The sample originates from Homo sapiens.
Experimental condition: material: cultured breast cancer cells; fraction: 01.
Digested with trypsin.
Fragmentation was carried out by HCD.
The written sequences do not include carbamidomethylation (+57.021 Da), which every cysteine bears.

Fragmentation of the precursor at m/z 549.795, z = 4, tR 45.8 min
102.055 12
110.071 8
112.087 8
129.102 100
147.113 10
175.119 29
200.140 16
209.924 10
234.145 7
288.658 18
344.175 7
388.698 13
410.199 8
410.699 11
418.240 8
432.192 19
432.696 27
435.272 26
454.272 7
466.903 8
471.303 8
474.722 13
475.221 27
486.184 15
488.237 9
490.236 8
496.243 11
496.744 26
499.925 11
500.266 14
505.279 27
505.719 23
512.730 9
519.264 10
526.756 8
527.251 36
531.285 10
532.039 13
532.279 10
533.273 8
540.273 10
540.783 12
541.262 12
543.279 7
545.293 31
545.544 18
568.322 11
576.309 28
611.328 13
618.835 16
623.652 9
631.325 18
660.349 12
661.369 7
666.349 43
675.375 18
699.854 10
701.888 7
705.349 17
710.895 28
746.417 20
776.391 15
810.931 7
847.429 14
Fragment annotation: 102.06 is imm. E, 110.07 is imm. H, 112.09 is imm. R-NH3, 175.12 is y1, 200.14 is b2, 288.66 is y5²⁺, 344.18 is y6-H2O²⁺, 388.70 is y7²⁺, 418.24 is y3, 466.90 is y13³⁺, 499.93 is y14³⁺, 505.28 is y4, 532.04 is y19⁴⁺, 545.29 is precursor-H2O⁴⁺, 545.54 is precursor-NH3⁴⁺, 576.31 is y5, 618.84 is b11²⁺, 623.65 is y17³⁺, 631.33 is y12²⁺, 666.35 is y18³⁺, 675.38 is b12²⁺, 699.85 is y13²⁺, 701.89 is b13-H2O²⁺, 705.35 is y6, 710.90 is b13²⁺, 746.42 is b14²⁺, 776.39 is y7, 810.93 is b15²⁺, 847.43 is y8
Assignment: AKKELEVHTEALAAEASKDR 99%
Mods: none | Calculated monoisotopic mass: 2195.1546 Da | Share of listed intensity explained: 46% | Bonds covered: 14 of 19 | Species: Homo sapiens | Measured neutral mass: 2195.151 Da